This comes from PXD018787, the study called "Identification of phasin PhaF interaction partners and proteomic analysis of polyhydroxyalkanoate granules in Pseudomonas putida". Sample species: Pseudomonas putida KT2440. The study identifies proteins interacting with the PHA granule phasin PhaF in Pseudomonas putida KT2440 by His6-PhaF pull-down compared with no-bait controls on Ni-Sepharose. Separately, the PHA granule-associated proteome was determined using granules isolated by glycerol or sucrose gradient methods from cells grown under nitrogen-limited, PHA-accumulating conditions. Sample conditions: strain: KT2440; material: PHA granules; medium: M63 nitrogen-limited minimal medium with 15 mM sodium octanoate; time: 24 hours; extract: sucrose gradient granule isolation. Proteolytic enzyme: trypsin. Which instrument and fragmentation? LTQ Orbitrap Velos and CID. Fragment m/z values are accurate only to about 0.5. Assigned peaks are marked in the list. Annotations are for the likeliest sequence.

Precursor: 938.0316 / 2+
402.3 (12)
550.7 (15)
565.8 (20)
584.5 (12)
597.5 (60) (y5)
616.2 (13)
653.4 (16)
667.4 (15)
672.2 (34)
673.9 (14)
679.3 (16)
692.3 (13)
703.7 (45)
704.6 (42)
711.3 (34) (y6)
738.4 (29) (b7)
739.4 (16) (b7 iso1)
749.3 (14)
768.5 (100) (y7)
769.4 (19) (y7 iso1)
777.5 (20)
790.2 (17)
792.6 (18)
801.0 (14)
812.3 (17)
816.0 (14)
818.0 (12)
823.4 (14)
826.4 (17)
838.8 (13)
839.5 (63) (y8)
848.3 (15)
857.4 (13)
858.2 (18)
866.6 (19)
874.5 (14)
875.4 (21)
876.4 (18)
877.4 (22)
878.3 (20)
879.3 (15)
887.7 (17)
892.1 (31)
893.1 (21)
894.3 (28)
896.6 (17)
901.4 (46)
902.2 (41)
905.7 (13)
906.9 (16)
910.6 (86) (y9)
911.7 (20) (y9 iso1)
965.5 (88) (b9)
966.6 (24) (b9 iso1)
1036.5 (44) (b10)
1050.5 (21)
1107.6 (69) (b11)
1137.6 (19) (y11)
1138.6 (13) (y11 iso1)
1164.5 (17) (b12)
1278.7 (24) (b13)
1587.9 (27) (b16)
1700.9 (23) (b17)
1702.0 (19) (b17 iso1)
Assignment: (-17.03)-QLDALLTQVAAGNPVLLR
Chance of being right: 0.99
Mods: cyclisation to pyroglutamate on the N-terminus | Formula: C84H143N23O25 | Monoisotopic mass: 1874.0625 Da | Mass error: -7.4 ppm | Intensity explained: 48% | From protein: Peptidase C39 family protein (PP_2447, Q88K45) | Order taken from the database: Q1-T7, Q8-V9, P14-L16